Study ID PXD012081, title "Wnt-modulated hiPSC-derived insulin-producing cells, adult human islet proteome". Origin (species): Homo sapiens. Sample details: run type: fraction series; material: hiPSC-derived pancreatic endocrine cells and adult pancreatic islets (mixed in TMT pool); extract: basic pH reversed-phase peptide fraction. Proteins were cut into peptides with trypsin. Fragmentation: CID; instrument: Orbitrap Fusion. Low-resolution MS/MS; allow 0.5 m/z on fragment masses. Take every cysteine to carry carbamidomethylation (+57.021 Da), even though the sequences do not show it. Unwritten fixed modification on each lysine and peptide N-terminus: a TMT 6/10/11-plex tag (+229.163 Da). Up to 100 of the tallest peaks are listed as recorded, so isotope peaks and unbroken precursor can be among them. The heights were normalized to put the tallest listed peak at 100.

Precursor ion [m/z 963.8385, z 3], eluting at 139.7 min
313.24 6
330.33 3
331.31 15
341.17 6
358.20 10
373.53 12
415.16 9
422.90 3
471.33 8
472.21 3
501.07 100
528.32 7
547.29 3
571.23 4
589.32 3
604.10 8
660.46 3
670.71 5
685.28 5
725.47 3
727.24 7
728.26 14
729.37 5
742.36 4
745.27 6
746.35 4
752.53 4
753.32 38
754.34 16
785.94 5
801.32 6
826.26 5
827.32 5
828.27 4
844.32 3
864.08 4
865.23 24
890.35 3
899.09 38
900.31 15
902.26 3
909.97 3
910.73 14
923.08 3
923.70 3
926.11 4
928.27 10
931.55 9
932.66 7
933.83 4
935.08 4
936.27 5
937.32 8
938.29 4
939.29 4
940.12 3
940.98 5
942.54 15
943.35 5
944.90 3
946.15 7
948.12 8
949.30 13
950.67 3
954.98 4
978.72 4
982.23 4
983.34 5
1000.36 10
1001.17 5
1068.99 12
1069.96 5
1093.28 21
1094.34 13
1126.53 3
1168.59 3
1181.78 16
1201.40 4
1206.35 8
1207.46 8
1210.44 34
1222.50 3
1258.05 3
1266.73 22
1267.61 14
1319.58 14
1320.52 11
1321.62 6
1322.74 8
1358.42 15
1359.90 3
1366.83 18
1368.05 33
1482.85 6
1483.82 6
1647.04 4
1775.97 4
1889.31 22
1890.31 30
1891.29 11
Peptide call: QLGPQPQDIIYYEDGVVPTTDRR, probability 99%
PTMs: only the fixed ones | Chemical formula: C125[13C]4H202N33[15N]O41 | Monoisotopic mass: 2888.4871 Da | Mass error: +2.3 ppm | Bonds covered: 13 of 22 | Protein match: T-cell antigen CD7 (CD7, P09564) | Residues: 61-83 | Species: Homo sapiens | Precursor neutral mass: 2888.494 Da | Residues the ladder does not order: P4-Q5, P6-D8, Y12-D14, G15-V16, P18-T20
Fragment matches: y2 at 331.31 | y6 at 745.27 | y6 2+ at 373.53 | y7 at 844.32 | y9 at 1000.36 | y9 2+ at 501.07 | y13 2+ at 785.94 | y15 2+ at 899.09 | y18 2+ at 1068.99 | y20 2+ at 1181.78 | y21 2+ at 1210.44 | y22 2+ at 1266.73 | b1 at 358.20 | b2 at 471.33 | b3 at 528.32 | b5 at 753.32 | b8 at 1093.28 | b10 at 1319.58 | b11 at 1482.85 | b20 2+ at 1222.50 | b22 2+ at 1358.42 | y6-H2O at 727.24 | y6-NH3 at 728.26 | y7-H2O at 826.26 | y7-NH3 at 827.32 | y6-NH3 isotope at 729.37 | b5 isotope at 754.34 | y9 isotope at 1001.17 | b8 isotope at 1094.34 | b10 isotope at 1320.52 | b11 isotope at 1483.82